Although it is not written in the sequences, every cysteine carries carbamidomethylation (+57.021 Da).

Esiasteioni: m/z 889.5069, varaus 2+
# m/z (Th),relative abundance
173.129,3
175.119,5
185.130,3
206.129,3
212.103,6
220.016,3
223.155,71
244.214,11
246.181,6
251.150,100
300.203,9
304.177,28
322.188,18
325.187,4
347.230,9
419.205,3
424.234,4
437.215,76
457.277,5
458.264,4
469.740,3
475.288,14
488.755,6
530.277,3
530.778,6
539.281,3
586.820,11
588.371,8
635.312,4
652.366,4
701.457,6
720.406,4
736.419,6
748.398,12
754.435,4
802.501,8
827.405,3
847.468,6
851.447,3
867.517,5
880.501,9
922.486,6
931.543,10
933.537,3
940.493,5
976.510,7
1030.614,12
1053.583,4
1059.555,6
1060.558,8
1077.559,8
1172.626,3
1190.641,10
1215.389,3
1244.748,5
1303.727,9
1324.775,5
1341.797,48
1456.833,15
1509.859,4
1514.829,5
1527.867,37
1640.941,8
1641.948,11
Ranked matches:
- HLADPTIVETLIQTVK	0.99
Modified residues: none | Elemental formula: C80H136N20O25 | Calculated mass: 1776.9985 Da | Mass error: +0.4 ppm | Source protein: WH2 domain-containing protein (EHI_016130, C4MAN6) | Residues: 280-295 | Organism: Entamoeba histolytica | Precursor neutral mass: 1776.999 Da | Residues the ladder does not order: V15-K16
What each peak is:
  185.130 internal-LA
  223.155 a2
  246.181 y2
  251.150 b2
  304.177 b3-H2O
  322.188 b3
  347.230 y3
  419.205 b4-H2O
  424.234 b8²⁺
  437.215 b4
  457.277 y4-H2O
  458.264 y4-NH3
  475.288 y4
  488.755 b9²⁺
  530.277 b10-H2O²⁺
  539.281 b10²⁺
  586.820 b11-H2O²⁺
  588.371 y5
  635.312 b6
  652.366 b12²⁺
  701.457 y6
  720.406 y13-NH3²⁺
  748.398 b7
  802.501 y7
  847.468 b8
  880.501 parent-H2O²⁺
  931.543 y8
  976.510 b9
  1030.614 y9
  1059.555 b10-H2O
  1077.559 b10
  1172.626 b11-H2O
  1190.641 b11
  1244.748 y11
  1303.727 b12
  1324.775 y12-NH3
  1341.797 y12
  1456.833 y13
  1509.859 y14-H2O
  1514.829 b14-H2O
  1527.867 y14
  1640.941 y15
  1641.948 y15 M+1

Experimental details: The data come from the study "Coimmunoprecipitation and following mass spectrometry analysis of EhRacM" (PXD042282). The sample analysed here came from Entamoeba histolytica HM-1:IMSS. Sample conditions: strain: HM-1:IMSS; material: trophozoites; genotype: empty vector (pEhEx-HA mock); treatment: DSP crosslinking; medium: BIS medium; extract: anti-HA co-immunoprecipitation eluate. The digesting enzyme was trypsin. Mass spectrometer: Orbitrap Fusion Lumos.